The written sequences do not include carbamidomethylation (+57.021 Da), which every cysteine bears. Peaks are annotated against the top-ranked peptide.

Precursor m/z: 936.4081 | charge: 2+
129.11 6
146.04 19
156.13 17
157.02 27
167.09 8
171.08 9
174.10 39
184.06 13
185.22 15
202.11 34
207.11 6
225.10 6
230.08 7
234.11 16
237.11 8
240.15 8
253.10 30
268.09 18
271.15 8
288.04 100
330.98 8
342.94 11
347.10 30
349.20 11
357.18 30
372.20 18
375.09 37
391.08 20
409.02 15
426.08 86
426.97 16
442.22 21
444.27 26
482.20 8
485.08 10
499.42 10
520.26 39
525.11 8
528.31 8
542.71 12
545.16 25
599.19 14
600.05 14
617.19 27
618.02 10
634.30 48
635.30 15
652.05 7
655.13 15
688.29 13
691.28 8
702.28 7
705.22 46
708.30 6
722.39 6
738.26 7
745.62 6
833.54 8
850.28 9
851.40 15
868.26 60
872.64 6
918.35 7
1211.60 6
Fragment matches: 129.11 [y1-18] | 146.04 [a1] | 174.10 [b1] | 234.11 [y2] | 271.15 [b2-17] | 288.04 [b2] | 347.10 [a3] | 349.20 [y3] | 357.18 [b3-18] | 375.09 [b3] | 444.27 [b4-18] | 520.26 [y5] | 545.16 [b5-18] | 617.19 [y6-17] | 618.02 [y6-17 M+1] | 634.30 [y6] | 635.30 [y6 M+1] | 688.29 [y7-17] | 705.22 [y7] | 850.28 [y8-18 or y17^2] | 851.40 [y8-17] | 868.26 [y8]
Match: (+42.01)-MNSSTPSTGVYANGNDSK (secure, 99%)
Calculated mass: 1870.8003 Da; Explained intensity: 52%; Bonds covered: 9 of 17

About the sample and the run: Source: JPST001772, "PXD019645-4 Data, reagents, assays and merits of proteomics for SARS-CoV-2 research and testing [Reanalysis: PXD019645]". Protease for the digest: trypsin. What were the spectra measured on? Orbitrap Fusion Lumos. The fragment scans are low resolution (about ±0.5 m/z).